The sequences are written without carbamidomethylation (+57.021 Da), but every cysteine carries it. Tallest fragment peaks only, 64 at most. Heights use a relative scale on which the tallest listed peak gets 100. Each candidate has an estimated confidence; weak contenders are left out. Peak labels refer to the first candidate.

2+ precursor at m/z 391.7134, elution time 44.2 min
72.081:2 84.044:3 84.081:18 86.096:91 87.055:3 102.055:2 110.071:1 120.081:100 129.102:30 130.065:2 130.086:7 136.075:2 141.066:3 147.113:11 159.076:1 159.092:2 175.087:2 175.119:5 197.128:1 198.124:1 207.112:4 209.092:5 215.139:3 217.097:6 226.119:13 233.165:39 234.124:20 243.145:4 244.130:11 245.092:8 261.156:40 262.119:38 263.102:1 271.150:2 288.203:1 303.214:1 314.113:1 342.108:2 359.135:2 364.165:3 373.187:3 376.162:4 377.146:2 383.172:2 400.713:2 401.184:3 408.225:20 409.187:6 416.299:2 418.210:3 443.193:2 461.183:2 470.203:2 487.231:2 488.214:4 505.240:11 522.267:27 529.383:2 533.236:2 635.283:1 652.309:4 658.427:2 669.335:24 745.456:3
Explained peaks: y1 +K = 147.113, y2 +N = 261.156, y3 +F = 408.225, b5 = 522.267, y1-H2O = 129.102, y1-NH3 = 130.086, y2-H2O = 243.145, y2-NH3 = 244.130, imm(V) = 72.081, imm(K-NH3) = 84.081, imm(N) = 87.055, imm(F) = 120.081
Potential peptides:
1. AVFGFNK - 0.80

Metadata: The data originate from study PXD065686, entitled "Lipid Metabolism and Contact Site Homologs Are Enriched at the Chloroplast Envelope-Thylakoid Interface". Taxonomy: Lathyrus oleraceus. The sample: material: chloroplast membrane fraction; extract: sucrose gradient membrane fraction, in-gel tryptic digest. Cleaved with trypsin. Acquisition was done on Orbitrap Eclipse.